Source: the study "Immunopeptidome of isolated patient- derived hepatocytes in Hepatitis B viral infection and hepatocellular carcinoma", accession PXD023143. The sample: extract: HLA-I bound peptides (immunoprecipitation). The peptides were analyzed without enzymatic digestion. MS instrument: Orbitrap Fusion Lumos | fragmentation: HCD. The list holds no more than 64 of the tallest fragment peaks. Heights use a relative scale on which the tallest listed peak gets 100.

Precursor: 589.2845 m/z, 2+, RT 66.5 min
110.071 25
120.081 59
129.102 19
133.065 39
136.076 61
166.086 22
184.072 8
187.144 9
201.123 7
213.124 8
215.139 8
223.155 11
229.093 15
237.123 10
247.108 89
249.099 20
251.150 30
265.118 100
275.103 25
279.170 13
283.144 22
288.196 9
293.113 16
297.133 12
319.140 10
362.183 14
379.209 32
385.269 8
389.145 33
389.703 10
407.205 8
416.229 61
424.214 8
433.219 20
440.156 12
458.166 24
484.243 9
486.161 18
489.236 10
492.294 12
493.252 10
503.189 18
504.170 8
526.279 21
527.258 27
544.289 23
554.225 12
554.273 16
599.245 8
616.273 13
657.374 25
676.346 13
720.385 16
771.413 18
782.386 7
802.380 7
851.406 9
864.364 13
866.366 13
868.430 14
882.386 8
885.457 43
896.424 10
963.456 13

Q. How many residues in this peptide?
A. A total of 9 residues.

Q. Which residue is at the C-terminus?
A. Phenylalanine, i.e. F.

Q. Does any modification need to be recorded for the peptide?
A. No modifications to list.

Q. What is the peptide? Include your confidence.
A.
* EYNNIQHLF [confident, 99%]

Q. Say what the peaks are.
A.
* 110.07 = imm(H)
* 120.08 = imm(F)
* 136.08 = imm(Y)
* 166.09 = y1
* 223.16 = internal HL-CO
* 229.09 = internal NN
* 251.15 = internal HL
* 265.12 = a2
* 275.10 = b2-H2O
* 279.17 = y2
* 293.11 = b2
* 379.21 = internal IQH
* 389.15 = b3-H2O
* 416.23 = y3
* 492.29 = internal IQHL
* 493.25 = internal NIQH
* 503.19 = b4-H2O
* 504.17 = b4-NH3
* 526.28 = y4-H2O
* 527.26 = y4-NH3
* 544.29 = y4
* 616.27 = b5-H2O
* 657.37 = y5
* 771.41 = y6
* 868.43 = y7-NH3
* 885.46 = y7